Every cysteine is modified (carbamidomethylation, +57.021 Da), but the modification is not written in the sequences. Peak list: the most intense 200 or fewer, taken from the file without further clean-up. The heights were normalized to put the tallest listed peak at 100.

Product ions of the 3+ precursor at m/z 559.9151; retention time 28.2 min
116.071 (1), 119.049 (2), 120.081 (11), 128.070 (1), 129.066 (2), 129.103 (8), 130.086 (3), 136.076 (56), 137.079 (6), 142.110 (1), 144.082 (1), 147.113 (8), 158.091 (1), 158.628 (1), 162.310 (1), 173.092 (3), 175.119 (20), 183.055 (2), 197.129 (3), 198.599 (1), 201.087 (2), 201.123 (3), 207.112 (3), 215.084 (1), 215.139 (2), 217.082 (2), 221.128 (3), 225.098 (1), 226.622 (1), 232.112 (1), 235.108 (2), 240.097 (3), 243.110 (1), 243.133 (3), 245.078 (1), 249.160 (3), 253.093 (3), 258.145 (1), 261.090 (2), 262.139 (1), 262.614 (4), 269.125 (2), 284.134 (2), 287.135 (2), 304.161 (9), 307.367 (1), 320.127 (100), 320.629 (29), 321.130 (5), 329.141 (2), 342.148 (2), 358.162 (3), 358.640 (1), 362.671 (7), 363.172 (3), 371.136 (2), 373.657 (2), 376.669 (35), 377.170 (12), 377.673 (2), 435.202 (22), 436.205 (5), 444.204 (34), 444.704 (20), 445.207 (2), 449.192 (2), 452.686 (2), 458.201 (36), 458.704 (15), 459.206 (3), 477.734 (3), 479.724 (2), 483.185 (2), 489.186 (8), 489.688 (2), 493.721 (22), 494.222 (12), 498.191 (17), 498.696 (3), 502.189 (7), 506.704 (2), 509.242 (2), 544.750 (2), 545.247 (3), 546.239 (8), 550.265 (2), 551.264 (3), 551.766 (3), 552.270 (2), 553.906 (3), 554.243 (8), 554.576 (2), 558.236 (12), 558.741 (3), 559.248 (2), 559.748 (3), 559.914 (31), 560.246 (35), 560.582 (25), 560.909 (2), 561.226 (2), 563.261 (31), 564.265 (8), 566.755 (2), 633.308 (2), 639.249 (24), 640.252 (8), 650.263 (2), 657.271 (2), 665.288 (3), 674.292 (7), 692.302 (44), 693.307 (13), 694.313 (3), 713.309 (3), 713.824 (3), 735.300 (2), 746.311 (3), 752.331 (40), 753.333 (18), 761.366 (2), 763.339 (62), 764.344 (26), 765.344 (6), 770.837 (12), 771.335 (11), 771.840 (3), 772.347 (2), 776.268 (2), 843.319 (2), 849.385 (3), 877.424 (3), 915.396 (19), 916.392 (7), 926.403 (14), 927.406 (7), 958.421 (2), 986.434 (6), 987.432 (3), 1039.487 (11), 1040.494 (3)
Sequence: HDRDDLYAEQMER
Estimated confidence: 99%
Not ruled out: none close
PTMs: none
Chemical formula: C68H104N22O26S
Error: +1.3 ppm
Share of listed intensity explained: 79%
Taxon: Homo sapiens
Residues the ladder does not order: R3-D4
Peaks accounted for: 136.08 imm(Y); 137.08 imm(Y) iso1; 158.09 y1-NH3; 173.09 internal AE-CO; 175.12 y1; 201.09 internal AE; 207.11 internal YA-CO; 225.10 a2; 235.11 internal YA; 253.09 b2; 261.09 internal ME; 262.61 b4 2+; 287.14 y2-NH3; 304.16 y2; 320.13 b5 2+; 320.63 b5 2+ iso1; 321.13 b5 2+ iso2; 373.66 y6-NH3 2+; 376.67 b6 2+; 377.17 b6 2+ iso1; 377.67 b6 2+ iso2; 435.20 y3; 436.21 y3 iso1; 449.19 b7-H2O 2+; 458.20 b7 2+; 458.70 b7 2+ iso1; 459.21 b7 2+ iso2; 493.72 b8 2+; 494.22 b8 2+ iso1; 502.19 internal DRDD; 545.25 y4-H2O; 546.24 y4-NH3; 553.91 precursor-H2O 3+; 554.24 precursor-NH3 3+; 554.58 precursor-NH3 3+ iso1; 558.24 b9 2+; 558.74 b9 2+ iso1; 559.25 b9 2+ iso2; 559.75 b9 2+ iso3; 559.91 precursor 3+; 560.25 precursor 3+ iso1; 560.58 precursor 3+ iso2; 563.26 y4; 564.27 y4 iso1; 639.25 b5; 640.25 b5 iso1; 674.29 y5-H2O; 692.30 y5; 693.31 y5 iso1; 694.31 y5 iso2; 735.30 b6-NH3; 746.31 y6-NH3; 752.33 b6; 753.33 b6 iso1; 763.34 y6; 764.34 y6 iso1; 765.34 y6 iso2; 770.84 y12 2+; 771.34 y12 2+ iso1; 771.84 y12 2+ iso2; 772.35 y12 2+ iso3; 915.40 b7; 916.39 b7 iso1; 926.40 y7; 927.41 y7 iso1; 986.43 b8; 987.43 b8 iso1; 1039.49 y8; 1040.49 y8 iso1

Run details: The sample was obtained from Homo sapiens. Recorded for this sample: material: peripheral blood mononuclear cell nuclear extract; treatment: none (nuclear proteome); extract: nuclear extract, FASP digest; method: label-free, SAX fractionation; fraction: SAX pH 4. Peptide fragmentation: HCD.